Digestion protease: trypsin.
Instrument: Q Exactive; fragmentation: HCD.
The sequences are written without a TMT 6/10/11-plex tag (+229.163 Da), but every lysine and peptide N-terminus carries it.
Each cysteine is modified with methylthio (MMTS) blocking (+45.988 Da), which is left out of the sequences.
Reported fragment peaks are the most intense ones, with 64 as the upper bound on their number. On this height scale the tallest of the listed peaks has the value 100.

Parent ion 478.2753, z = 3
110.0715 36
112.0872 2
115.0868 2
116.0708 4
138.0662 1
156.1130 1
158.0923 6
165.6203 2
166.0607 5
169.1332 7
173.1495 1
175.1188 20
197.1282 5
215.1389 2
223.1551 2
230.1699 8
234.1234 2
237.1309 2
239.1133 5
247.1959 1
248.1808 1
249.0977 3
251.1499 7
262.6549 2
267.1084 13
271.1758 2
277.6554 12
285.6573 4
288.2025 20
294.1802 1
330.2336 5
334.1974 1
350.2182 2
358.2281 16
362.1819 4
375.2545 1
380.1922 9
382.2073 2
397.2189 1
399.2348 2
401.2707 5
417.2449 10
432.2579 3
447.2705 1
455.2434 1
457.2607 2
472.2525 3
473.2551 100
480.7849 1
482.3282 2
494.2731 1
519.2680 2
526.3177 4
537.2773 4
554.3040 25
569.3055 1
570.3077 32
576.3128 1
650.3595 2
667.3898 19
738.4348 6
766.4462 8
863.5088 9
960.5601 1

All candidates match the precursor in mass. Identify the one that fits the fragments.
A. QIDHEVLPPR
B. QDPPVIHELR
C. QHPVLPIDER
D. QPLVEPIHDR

Answer: B
Match counts for b and y ions: 2 for A, 14 for B, 2 for C and 2 for D.

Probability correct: 99%
Fragment matches: imm. H (110.0715) | imm. R-NH3 (112.0872) | y1-NH3 (158.0923) | internal PV-CO (169.1332) | y1 (175.1188) | internal PV (197.1282) | internal IH-CO (223.1551) | whole tag (230.1699) | internal HE-CO (239.1133) | internal HE-H2O (249.0977) | internal IH (251.1499) | internal HE (267.1084) | y2-NH3 (271.1758) | y4++ (277.6554) | y2 (288.2025) | internal PPV (294.1802) | a1 (330.2336) | y5++ (334.1974) | internal VIH (350.2182) | b1 (358.2281) | internal IHE-H2O (362.1819) | internal IHE (380.1922) | y3-H2O (399.2348) | y3 (417.2449) | y7++ (432.2579) | internal PVIH (447.2705) | b2-H2O (455.2434) | b2 (473.2551) | y8++ (480.7849) | y4-NH3 (537.2773) | y4 (554.3040) | b3 (570.3077) | internal PVIHE (576.3128) | y5-NH3 (650.3595) | y5 (667.3898) | y7 (863.5088) | y8 (960.5601)